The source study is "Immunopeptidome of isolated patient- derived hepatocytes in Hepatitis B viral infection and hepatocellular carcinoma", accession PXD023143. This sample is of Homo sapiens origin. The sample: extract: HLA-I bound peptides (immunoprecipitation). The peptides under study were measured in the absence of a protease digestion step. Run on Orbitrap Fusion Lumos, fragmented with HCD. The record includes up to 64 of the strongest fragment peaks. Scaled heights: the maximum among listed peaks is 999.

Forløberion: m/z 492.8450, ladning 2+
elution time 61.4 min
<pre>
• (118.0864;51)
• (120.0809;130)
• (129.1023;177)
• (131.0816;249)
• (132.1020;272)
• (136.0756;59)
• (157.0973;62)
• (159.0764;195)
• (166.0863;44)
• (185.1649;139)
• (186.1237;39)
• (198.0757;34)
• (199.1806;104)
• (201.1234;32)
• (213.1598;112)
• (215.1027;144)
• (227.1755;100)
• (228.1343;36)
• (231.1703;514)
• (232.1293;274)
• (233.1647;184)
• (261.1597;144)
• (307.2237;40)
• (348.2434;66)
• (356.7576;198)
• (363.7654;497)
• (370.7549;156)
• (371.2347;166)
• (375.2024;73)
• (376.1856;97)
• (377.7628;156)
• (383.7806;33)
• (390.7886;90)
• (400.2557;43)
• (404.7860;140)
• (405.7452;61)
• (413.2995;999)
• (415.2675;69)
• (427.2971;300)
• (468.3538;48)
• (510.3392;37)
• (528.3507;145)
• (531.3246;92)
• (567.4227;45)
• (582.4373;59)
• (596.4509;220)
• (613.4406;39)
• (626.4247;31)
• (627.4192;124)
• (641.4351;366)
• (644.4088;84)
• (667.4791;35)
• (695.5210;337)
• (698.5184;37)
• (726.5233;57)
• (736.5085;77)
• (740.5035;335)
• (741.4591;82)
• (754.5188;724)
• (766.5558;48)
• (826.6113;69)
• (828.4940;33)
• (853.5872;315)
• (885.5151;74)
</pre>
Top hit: SAKKILIVI
Reliability: 99%
Other possibilities: nothing close
Mods: none; Formula: C47H89N11O11; Matched intensity: 39%; Backbone bonds with an ion: 7 of 8; Source protein: Integrin alpha-D (ITGAD, Q13349); Protein's organism: Homo sapiens; Observed mass: 983.675 Da
Ions assigned: y1 = 132.1020; y2 = 231.1703; y6 = 698.5184; y7 = 826.6113; b2 = 159.0764; b4 = 415.2675; b5 = 528.3507; b6 = 641.4351; b7 = 754.5188; b7^2 = 377.7628; b8 = 853.5872; b8^2 = 427.2971; y2-18 = 213.1598; b5-18 = 510.3392; b7-18 = 736.5085; a2 = 131.0816; a6 = 613.4406; a7 = 726.5233; int(KILI) = 468.3538